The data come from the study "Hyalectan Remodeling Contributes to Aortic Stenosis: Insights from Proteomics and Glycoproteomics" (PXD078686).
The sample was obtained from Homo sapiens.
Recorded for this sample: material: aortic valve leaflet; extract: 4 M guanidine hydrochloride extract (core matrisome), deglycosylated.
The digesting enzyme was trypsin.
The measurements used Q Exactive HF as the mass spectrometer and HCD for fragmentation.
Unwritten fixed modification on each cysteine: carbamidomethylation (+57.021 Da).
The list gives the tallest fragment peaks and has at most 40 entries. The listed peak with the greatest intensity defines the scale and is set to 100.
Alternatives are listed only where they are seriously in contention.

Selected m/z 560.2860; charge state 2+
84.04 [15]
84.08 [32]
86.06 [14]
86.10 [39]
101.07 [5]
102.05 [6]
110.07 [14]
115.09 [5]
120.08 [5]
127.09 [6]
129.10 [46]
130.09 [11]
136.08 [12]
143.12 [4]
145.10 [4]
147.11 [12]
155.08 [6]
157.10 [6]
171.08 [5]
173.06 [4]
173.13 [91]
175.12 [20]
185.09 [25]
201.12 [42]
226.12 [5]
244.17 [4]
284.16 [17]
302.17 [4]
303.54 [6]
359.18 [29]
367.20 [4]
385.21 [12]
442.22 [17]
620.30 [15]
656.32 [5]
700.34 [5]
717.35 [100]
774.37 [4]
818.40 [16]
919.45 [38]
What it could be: {"SLTTPTQSER": "99%"}
Modified residues: none
Precursor error: +0.6 ppm
Matched intensity: 63%
Bond coverage: 5 of 9
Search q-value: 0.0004
Source protein: Versican core protein (VCAN, P13611)
Position in protein: 1775-1784
Organism: Homo sapiens
Peptide ends: one end was not made by the enzyme
Residues whose order the peaks leave open: S1-L2, T6-E9
Fragment ions:
- 84.04: imm(E-H2O)
- 86.10: imm(L/I)
- 101.07: imm(Q)
- 102.05: imm(E)
- 173.13: a2
- 175.12: y1
- 201.12: b2
- 284.16: b3-H2O
- 302.17: b3
- 359.18: y6++
- 385.21: b4-H2O
- 620.30: y5
- 717.35: y6
- 818.40: y7
- 919.45: y8